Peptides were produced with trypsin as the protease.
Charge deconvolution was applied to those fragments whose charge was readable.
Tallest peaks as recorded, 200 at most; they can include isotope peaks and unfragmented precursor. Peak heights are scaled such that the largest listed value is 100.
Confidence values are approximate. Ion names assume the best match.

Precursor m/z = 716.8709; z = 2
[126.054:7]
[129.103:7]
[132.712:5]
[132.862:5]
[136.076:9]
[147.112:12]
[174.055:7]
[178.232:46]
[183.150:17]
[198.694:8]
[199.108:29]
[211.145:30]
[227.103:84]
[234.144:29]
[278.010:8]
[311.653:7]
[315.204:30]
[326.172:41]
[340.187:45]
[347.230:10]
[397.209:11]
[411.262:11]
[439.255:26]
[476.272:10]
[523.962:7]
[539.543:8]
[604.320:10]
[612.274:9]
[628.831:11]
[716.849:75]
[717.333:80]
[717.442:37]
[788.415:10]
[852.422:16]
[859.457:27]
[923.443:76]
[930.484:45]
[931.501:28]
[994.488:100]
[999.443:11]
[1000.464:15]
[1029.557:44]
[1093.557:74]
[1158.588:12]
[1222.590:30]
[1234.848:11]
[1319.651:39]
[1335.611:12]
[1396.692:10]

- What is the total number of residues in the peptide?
  13 amino acid residues.

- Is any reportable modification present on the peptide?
  Yes. On the peptide: oxidation on M8.

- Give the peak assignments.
  129.103 [y1-H2O], 147.112 [y1], 183.150 [a2], 199.108 [int(PE-CO)], 211.145 [b2], 227.103 [int(PE)], 234.144 [y2], 326.172 [int(PEV)], 340.187 [b3], 347.230 [y3], 397.209 [int(PEVA)], 411.262 [a4], 439.255 [b4], 476.272 [y4], 788.415 [y7-CH4SO], 852.422 [y7], 859.457 [y8-CH4SO], 923.443 [y8], 930.484 [y9-CH4SO], 994.488 [y9], 1029.557 [y10-CH4SO], 1093.557 [y10], 1222.590 [y11], 1319.651 [y12]

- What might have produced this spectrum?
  {"LPEVAATM(+15.99)QELSK": 0.99}

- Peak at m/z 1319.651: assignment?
  m/z 1319.651 is labelled y12, which refers to the last 12 residues (PEVAATMQELSK), charge 1+.

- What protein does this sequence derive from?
  Charged multivesicular body protein 3 (LOC113494939, A0A7E5VLV3, Trichoplusia ni), residues 120 to 132.

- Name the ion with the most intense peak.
  The signal at m/z 994.488 corresponds to y9, namely the last 9 residues (AATMQELSK), charge 1+.

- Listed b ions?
  b2, b3 and b4.